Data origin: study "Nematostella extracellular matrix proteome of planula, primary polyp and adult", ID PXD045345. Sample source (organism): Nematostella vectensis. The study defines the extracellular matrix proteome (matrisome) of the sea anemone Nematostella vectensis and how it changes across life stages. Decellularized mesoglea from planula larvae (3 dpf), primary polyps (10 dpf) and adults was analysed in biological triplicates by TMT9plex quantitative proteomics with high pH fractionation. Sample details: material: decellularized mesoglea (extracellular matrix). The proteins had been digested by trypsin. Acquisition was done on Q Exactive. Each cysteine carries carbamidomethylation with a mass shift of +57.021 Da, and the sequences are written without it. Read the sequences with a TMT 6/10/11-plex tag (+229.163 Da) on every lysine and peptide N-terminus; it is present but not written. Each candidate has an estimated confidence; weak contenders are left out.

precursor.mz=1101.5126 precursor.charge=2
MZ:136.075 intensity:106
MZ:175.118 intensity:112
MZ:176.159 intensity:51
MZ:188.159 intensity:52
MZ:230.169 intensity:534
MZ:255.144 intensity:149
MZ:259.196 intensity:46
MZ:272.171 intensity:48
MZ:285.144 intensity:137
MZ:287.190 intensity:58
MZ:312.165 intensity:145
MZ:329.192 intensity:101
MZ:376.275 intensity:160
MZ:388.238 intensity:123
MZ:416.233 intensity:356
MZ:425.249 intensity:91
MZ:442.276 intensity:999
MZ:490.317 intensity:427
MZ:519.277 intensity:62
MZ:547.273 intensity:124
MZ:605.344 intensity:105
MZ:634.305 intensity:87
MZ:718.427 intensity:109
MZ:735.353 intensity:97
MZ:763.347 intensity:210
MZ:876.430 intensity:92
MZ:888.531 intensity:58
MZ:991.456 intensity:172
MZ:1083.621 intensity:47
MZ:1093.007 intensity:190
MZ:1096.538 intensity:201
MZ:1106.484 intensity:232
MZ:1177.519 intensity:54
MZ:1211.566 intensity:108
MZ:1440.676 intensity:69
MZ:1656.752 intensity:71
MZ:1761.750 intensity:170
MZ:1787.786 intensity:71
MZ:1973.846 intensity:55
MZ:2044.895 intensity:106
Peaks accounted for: 175.118 (y1) | 272.171 (y2) | 329.192 (y3) | 442.276 (y4) | 1096.538 (y10) | 1211.566 (y11) | 287.190 (b1) | 416.233 (b2) | 547.273 (b3) | 634.305 (b4) | 763.347 (b5) | 876.430 (b6) | 991.456 (b7) | 1106.484 (b8) | 1177.519 (b9) | 255.144 (y2-NH3) | 312.165 (y3-NH3) | 425.249 (y4-NH3) | 259.196 (a1) | 388.238 (a2) | 519.277 (a3) | 735.353 (a5) | 1093.007 (prec-NH3^2) | 136.075 (imm(Y)) | 230.169 (cleaved tag)
Call: GEMSELDDAGTYFDLGPR, probability 99%
Elemental formula: C92[13C]4H145N22[15N]O34S | Error: -2.0 ppm | Explained intensity: 73% | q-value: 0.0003 | Source protein: Protein DD3-3 (NEMVEDRAFT_v1g190366, A7SJ97) | Position in protein: 534-551 | Organism: Nematostella vectensis | Neutral mass: 2201.011 Da